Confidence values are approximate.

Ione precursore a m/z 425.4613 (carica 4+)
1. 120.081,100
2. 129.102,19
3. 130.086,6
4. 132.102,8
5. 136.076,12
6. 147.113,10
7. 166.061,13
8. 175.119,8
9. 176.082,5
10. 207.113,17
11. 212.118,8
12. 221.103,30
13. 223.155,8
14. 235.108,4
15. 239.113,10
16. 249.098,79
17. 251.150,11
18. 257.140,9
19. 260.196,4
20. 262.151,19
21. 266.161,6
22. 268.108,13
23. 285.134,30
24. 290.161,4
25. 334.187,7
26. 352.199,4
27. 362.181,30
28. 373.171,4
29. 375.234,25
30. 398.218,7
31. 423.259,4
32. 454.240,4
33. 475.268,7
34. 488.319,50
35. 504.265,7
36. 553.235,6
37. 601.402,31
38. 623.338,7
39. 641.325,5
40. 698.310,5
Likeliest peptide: FHLTHSFSTHKEDL
How sure: highly likely
Alternatives: none in contention
Molecular formula: C77H111N21O23
Theoretical neutral mass: 1697.8162 Da
Backbone bonds with an ion: 6 of 13
Protein match: Uncharacterized protein HP_0396 (HP_0396, O25157)
Assignments: 120.081 immonium F, 132.102 y1, 257.140 a2, 285.134 b2, 334.187 internal HLT-H2O, 352.199 internal HLT, 362.181 b6++, 373.171 internal KED, 398.218 b3, 454.240 internal STHK, 504.265 y4, 641.325 y5

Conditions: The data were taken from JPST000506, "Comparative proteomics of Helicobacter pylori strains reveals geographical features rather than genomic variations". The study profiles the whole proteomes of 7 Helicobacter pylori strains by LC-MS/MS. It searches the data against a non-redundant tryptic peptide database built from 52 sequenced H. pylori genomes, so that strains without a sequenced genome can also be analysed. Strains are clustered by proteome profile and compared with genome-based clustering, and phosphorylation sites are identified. Conditions of this sample: organism: Helicobacter pylori. Digest: trypsin.